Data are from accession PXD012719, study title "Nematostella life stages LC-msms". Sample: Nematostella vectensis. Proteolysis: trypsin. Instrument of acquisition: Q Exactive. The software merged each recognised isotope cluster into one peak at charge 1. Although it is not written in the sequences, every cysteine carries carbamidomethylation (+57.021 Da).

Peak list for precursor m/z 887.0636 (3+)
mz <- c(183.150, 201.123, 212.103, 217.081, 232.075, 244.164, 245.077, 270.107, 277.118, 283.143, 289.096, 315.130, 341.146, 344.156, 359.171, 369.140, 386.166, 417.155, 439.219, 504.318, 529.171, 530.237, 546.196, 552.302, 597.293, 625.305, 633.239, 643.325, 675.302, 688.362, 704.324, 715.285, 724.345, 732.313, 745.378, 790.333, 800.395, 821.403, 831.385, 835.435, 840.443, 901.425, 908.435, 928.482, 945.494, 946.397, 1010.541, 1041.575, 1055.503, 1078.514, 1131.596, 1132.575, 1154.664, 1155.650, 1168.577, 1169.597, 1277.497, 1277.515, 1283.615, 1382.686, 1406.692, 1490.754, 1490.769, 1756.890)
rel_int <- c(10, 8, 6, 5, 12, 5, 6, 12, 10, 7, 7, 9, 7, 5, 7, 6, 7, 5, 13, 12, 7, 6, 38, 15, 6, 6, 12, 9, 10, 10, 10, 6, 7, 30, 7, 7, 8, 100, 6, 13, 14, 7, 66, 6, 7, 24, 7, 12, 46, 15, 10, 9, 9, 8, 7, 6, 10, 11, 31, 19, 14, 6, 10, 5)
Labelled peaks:
* 439.22 = y3 +YEK
* 552.30 = y4 +L
* 724.35 = y6 +GD
* 821.40 = y7 +P
* 908.44 = y8 +S
* 1055.50 = y9 +F
* 1168.58 = y10 +L
* 1283.62 = y11 +D
* 1382.69 = y12 +V
* 232.08 = b2 +AC
* 417.16 = b4 +QG
* 546.20 = b5 +E
* 1277.50 = b11
* 529.17 = b5-NH3
* 270.11 = int. PGD
* 289.10 = int. CQ
* 315.13 = int. QGE
* 359.17 = int. PFN
* 675.30 = int. PGDLYE
* 732.31 = int. PFNCNV
First choice: ACQGEPFNCNVVDLFSPGDLYEK
Match confidence: very strong, 99%
Close rivals: nothing close
Modifications: only the fixed ones; Calculated monoisotopic mass: 2658.1730 Da; Mass error: -1.5 ppm; Protein: Calponin-homology (CH) domain-containing protein (NEMVEDRAFT_v1g239764, A7RPE5); Species: Nematostella vectensis